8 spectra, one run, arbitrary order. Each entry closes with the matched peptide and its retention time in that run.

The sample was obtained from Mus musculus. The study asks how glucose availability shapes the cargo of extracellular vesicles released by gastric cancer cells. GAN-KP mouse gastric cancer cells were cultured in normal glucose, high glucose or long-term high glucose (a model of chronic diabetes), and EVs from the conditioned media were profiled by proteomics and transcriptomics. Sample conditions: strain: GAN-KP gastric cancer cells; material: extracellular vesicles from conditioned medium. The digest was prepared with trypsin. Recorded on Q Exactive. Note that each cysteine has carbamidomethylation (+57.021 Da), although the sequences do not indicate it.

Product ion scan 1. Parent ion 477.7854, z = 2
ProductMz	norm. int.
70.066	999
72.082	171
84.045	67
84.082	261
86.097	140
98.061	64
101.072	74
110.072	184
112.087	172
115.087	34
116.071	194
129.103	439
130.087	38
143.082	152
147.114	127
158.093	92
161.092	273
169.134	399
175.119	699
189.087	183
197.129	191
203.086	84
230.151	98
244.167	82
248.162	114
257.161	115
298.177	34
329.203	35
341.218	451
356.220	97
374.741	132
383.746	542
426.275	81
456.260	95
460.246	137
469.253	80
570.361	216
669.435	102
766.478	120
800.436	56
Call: STPVTKPPK
Confidence: almost certain, 99%
Annotated peaks:
immonium P 70.066
immonium V 72.082
immonium K-NH3 84.082
y1-H2O 129.103
y1-NH3 130.087
y1 147.114
a2 161.092
internal PV-CO 169.134
b2 189.087
internal PV 197.129
internal TK 230.151
y2 244.167
internal TPV 298.177
y3 341.218
y7-H2O²⁺ 374.741
y7²⁺ 383.746
internal PVTK 426.275
y5 570.361
y6 669.435
y7 766.478
Recorded at 6.2 min

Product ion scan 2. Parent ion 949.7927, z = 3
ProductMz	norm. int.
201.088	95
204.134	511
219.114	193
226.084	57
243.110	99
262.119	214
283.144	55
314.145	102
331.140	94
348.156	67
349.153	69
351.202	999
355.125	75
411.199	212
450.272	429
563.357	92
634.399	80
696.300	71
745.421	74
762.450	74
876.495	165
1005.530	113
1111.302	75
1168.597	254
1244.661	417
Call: FNSFAEGTFTVFAEMYENQALVFGK
Confidence: almost certain, 99%
Annotated peaks:
internal AE 201.088
y2 204.134
internal FA 219.114
internal NQ 243.110
b2 262.119
internal NQA 314.145
b3-H2O 331.140
internal FAE 348.156
b3 349.153
y3 351.202
y4 450.272
y5 563.357
y6 634.399
b6 696.300
y7-NH3 745.421
y7 762.450
y8 876.495
y9 1005.530
y10 1168.597
Recorded at 84.5 min

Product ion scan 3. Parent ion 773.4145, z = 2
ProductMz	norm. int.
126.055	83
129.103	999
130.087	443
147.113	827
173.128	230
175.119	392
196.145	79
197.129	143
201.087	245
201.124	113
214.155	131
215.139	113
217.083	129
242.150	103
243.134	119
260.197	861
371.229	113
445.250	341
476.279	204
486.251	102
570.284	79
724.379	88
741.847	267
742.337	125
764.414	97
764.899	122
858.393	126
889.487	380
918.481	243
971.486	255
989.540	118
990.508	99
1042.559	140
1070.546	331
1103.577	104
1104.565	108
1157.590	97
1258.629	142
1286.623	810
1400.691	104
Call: VTEENRELVSELK
Confidence: almost certain, 98%
Annotated peaks:
y1-H2O 129.103
y1-NH3 130.087
y1 147.113
a2 173.128
b2 201.124
internal EL-CO 215.139
internal SE 217.083
internal EL 243.134
y2 260.197
y3-H2O 371.229
y4 476.279
b8²⁺ 486.251
b10-H2O²⁺ 570.284
precursor-H2O²⁺ 764.414
precursor-NH3²⁺ 764.899
b7 858.393
b8 971.486
a9 1042.559
b9 1070.546
b10 1157.590
a11 1258.629
b11 1286.623
Recorded at 21.6 min

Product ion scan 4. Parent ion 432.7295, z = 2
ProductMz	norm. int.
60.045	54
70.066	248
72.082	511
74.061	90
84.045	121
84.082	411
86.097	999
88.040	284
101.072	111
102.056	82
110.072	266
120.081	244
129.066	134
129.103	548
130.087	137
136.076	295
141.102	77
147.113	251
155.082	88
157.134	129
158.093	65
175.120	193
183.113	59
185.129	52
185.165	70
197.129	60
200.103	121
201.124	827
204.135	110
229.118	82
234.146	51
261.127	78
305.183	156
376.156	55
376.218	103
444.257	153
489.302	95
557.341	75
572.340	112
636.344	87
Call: DIM(+15.99)LATGK
Confidence: almost certain, 99%
Annotated peaks:
immonium T 74.061
immonium K-NH3 84.082
immonium L/I 86.097
a1 88.040
y1-H2O 129.103
y1-NH3 130.087
y1 147.113
internal LA-CO 157.134
internal LA 185.129
a2 201.124
y2 204.135
b2 229.118
internal IM(+15.99) 261.127
y3 305.183
b3 376.156
y4 376.218
y5 489.302
y6-CH4SO 572.340
y6 636.344
Recorded at 15.6 min

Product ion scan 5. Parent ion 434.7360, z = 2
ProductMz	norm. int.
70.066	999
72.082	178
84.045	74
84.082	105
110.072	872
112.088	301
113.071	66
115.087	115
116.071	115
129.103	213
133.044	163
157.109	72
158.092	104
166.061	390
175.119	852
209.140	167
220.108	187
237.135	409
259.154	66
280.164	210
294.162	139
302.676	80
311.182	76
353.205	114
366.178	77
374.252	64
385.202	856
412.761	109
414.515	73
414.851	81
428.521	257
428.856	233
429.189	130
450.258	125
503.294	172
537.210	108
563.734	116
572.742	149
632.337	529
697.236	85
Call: VHEEAKR
Confidence: almost certain, 99%
Annotated peaks:
immonium V 72.082
immonium E-H2O 84.045
immonium K-NH3 84.082
immonium H 110.072
immonium R-NH3 112.088
y1-H2O 157.109
y1-NH3 158.092
y1 175.119
a2 209.140
b2 237.135
b3 366.178
y3 374.252
y6²⁺ 385.202
y4 503.294
y5 632.337
Recorded at 4.7 min

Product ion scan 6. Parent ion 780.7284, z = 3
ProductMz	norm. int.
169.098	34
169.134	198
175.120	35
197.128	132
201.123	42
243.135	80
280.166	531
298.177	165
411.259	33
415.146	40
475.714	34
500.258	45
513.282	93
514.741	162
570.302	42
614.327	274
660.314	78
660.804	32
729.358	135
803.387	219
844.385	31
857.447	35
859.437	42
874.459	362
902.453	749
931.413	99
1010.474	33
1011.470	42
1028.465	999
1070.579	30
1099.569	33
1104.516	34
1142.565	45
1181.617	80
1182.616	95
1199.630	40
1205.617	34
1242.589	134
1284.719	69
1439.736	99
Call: RVCTTAGGVPVTLPSDDTPSGPR
Confidence: almost certain, 99%
Annotated peaks:
internal VP-CO 169.134
y1 175.120
internal VP 197.128
internal VT 201.123
internal PVT-H2O 280.166
internal PVT 298.177
internal PVTL 411.259
internal PSDD 415.146
b10²⁺ 500.258
y5 513.282
y10²⁺ 514.741
y6 614.327
y7 729.358
b8 803.387
y8 844.385
a9 874.459
b9 902.453
y9 931.413
y10-H2O 1010.474
y10-H2O 13C 1011.470
y10 1028.465
b12-H2O 1181.617
b12-NH3 1182.616
b12 1199.630
y12 1242.589
Recorded at 31.5 min

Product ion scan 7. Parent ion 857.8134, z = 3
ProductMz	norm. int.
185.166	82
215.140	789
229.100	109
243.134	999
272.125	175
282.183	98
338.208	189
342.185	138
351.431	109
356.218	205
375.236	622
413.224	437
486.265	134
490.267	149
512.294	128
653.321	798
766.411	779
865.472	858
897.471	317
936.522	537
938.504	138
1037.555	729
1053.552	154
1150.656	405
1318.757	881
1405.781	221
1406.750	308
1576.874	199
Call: ELLEPMLAVGLSPALTAVLYDLSR
Confidence: almost certain, 99%
Annotated peaks:
a2 215.140
internal PM 229.100
b2 243.134
internal PAL 282.183
b3-H2O 338.208
internal PML 342.185
b3 356.218
y3 375.236
internal PMLA 413.224
y4 490.267
internal PMLAV 512.294
y5 653.321
y6 766.411
y7 865.472
b8 897.471
y8 936.522
y9 1037.555
b10 1053.552
y10 1150.656
y12 1318.757
y13 1405.781
Recorded at 95.3 min

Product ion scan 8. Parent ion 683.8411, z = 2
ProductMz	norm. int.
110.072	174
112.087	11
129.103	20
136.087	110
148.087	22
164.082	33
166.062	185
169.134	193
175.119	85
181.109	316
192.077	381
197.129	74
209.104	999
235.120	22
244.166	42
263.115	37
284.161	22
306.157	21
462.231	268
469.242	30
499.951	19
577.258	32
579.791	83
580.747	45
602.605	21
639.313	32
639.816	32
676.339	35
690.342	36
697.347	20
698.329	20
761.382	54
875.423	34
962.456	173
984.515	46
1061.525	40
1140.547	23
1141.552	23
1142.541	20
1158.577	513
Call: AHPVSNAIDGTER
Confidence: almost certain, 99%
Annotated peaks:
immonium H 110.072
immonium R-NH3 112.087
internal PV-CO 169.134
y1 175.119
a2 181.109
internal PV 197.129
b2 209.104
internal HP 235.120
internal PVS 284.161
b3 306.157
y4 462.231
internal PVSNA 469.242
y5 577.258
y11²⁺ 579.791
y12-H2O²⁺ 639.313
y12-H2O²⁺ 13C 639.816
y6 690.342
y7 761.382
y8 875.423
y10 1061.525
y11-NH3 1141.552
y11 1158.577
Recorded at 8.9 min